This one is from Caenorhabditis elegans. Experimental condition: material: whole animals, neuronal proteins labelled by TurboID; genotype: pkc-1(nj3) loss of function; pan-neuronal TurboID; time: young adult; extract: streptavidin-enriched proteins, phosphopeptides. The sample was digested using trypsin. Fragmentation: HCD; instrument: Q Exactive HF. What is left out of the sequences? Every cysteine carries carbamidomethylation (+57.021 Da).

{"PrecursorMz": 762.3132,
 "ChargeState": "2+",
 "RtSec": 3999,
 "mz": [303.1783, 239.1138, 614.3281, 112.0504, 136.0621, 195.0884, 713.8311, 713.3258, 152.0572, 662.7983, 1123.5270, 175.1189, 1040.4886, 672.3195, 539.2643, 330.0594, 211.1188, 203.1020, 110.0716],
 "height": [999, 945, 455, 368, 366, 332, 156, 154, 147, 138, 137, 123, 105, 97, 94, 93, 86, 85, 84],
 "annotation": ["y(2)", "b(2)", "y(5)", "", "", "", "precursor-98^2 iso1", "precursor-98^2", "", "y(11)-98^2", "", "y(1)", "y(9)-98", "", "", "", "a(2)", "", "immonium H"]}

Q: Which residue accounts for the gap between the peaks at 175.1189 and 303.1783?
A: gap=128.0594; residue=glutamine (Q); residue mass=128.0586

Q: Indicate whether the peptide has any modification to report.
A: Yes, this peptide has oxidation on M3 and phosphorylation on S7.

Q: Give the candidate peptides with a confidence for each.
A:
* THM(ox)DELS(ph)PVDQR: 99%

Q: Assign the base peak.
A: m/z 303.1783 = y(2); the last 2 residues (QR), charge 1+.